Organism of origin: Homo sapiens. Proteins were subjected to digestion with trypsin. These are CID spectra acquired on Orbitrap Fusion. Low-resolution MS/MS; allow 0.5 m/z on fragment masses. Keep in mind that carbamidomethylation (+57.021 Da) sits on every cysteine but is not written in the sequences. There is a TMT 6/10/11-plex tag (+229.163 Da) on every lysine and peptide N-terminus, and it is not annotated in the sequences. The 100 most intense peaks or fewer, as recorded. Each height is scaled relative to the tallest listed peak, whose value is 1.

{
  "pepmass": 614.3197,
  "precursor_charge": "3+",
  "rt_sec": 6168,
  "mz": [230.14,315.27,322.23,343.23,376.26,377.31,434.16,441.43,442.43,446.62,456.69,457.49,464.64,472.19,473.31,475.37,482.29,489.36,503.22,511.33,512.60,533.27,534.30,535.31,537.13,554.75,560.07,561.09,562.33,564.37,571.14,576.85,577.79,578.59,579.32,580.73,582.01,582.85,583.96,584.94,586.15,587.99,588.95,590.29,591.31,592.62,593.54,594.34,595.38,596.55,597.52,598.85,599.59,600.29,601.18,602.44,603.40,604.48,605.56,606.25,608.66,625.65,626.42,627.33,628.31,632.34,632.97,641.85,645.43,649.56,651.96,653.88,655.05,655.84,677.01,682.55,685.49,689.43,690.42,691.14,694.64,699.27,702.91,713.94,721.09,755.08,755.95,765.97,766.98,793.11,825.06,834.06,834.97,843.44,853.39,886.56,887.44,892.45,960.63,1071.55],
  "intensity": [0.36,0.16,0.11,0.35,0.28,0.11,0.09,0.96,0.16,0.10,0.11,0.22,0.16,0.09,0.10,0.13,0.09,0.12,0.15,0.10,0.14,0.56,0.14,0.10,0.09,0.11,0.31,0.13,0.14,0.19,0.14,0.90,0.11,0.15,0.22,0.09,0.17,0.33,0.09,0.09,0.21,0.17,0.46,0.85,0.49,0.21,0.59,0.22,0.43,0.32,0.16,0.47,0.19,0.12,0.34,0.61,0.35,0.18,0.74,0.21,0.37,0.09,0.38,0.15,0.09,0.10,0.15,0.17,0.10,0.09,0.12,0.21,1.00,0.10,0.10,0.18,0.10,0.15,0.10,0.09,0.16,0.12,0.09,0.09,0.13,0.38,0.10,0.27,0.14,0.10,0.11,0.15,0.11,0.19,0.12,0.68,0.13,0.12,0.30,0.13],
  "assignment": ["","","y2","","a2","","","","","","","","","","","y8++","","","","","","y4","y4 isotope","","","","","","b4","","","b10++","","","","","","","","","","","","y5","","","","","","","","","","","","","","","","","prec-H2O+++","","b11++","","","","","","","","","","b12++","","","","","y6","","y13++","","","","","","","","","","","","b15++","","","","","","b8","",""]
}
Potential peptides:
1. SSGTSSGVLM(+15.99)VGPNFR (confidence 90%)
Modifications: oxidation on M10
Molecular formula: C75[13C]4H130N21[15N]O26S
Error: +1.1 ppm
Share of listed intensity explained: 23%
Bond coverage: 8 of 15
Protein: Casein kinase I isoform gamma-2 (CSNK1G2, P78368)
Organism: Homo sapiens
Precursor neutral mass: 1839.937 Da
Order not shown by the fragments: S1-G3, S5-V8, L9-M10, P13-N14